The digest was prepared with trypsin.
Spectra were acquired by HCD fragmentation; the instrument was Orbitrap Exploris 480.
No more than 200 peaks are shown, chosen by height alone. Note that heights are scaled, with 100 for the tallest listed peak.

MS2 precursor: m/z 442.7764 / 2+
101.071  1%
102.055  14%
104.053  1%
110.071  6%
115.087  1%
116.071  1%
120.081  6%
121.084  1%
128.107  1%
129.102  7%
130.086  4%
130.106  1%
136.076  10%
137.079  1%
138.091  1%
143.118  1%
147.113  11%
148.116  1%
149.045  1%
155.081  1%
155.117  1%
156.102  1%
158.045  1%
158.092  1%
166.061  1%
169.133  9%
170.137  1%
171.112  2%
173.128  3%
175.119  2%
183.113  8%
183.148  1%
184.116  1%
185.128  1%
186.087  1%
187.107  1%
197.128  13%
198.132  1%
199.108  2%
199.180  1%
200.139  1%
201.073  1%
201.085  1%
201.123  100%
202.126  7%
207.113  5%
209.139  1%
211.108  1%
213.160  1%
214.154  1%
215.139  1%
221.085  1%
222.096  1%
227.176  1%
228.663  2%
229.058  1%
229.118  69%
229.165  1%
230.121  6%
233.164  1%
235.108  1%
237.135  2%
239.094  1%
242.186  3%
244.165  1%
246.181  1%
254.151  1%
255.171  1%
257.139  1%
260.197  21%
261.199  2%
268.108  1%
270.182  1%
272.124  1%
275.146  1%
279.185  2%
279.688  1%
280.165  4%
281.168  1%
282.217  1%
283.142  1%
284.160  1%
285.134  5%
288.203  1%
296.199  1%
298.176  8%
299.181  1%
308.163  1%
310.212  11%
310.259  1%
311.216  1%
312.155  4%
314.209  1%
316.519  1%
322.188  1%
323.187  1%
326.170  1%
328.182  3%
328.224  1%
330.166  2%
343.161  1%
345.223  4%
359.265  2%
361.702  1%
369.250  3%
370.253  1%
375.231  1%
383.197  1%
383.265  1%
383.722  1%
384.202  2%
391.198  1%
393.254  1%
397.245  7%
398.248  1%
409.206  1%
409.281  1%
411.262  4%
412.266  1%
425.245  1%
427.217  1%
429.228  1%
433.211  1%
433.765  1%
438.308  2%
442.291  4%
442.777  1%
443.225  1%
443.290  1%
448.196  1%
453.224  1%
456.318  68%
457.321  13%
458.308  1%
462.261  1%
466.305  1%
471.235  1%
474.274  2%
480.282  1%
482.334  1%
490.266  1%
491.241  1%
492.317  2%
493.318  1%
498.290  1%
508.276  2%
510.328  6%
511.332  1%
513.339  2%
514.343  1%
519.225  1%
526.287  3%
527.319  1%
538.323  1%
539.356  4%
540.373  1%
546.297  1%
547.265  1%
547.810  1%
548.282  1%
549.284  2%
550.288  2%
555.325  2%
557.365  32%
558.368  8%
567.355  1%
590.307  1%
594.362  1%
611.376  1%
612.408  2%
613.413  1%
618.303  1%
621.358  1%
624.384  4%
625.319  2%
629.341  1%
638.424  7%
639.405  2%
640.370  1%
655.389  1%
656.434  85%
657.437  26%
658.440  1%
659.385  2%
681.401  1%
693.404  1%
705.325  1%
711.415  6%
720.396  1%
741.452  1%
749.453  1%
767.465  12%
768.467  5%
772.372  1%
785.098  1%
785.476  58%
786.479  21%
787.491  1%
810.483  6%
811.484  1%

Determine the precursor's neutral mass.
883.538 Da, calculated as (m/z − 1.00728) × 2.

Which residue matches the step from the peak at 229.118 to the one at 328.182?
The gap equals 99.064 and corresponds to valine (V), which has a residue mass of 99.068.

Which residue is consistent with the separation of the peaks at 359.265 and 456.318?
Between the peaks lies a gap of 97.053, matching proline (P), for which the residue mass is 97.053.

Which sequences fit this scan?
VEVTPVLK - 0.99

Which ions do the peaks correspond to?
y1 at 147.113 | y2 at 260.197 | y3 at 359.265 | y4 at 456.318 | y4++ at 228.663 | y5 at 557.365 | y5++ at 279.185 | y6 at 656.434 | y7 at 785.476 | b2 at 229.118 | b3 at 328.182 | b5 at 526.287 | y1-H2O at 129.102 | y1-NH3 at 130.086 | y2-H2O at 242.186 | y4-H2O at 438.308 | y5-H2O at 539.356 | y5-H2O++ at 270.182 | y6-H2O at 638.424 | y6-NH3 at 639.405 | y7-H2O at 767.465 | b2-H2O at 211.108 | b5-H2O at 508.276 | a2 at 201.123 | a5 at 498.290 | precursor++ at 442.777 | internal PV-CO at 169.133 | internal TP-CO at 171.112 | internal PV at 197.128 | internal TP at 199.108 | internal VL at 213.160 | internal VTP-H2O at 280.165 | internal VTP at 298.176 | internal PVL at 310.212 | internal EVT-H2O at 312.155 | internal EVT at 330.166 | internal VTPV at 397.245 | internal TPVL at 411.262 | internal EVTP at 427.217 | imm E at 102.055 | y1-H2O iso1 at 130.106 | y1 iso1 at 148.116 | internal PV-CO iso1 at 170.137 | internal PV iso1 at 198.132 | a2 iso1 at 202.126 | y4++ iso1 at 229.165 | b2 iso1 at 230.121 | y2 iso1 at 261.199 | y5++ iso1 at 279.688 | internal VTP-H2O iso1 at 281.168 | internal VTP iso1 at 299.181 | internal PVL iso1 at 311.216 | internal VTPV iso1 at 398.248 | internal TPVL iso1 at 412.266 | y4 iso1 at 457.321 | y5 iso1 at 558.368 | y6 iso1 at 657.437 | y6 iso2 at 658.440 | y7-H2O iso1 at 768.467 | y7 iso1 at 786.479

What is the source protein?
TPR domain protein (BT_2844, Q8A3W0, Bacteroides thetaiotaomicron), residues 55 to 62; number of other genes with the same peptide: 14.

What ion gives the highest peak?
For m/z 201.123, the assignment is a2: the first 2 residues (VE), charge 1+, minus CO.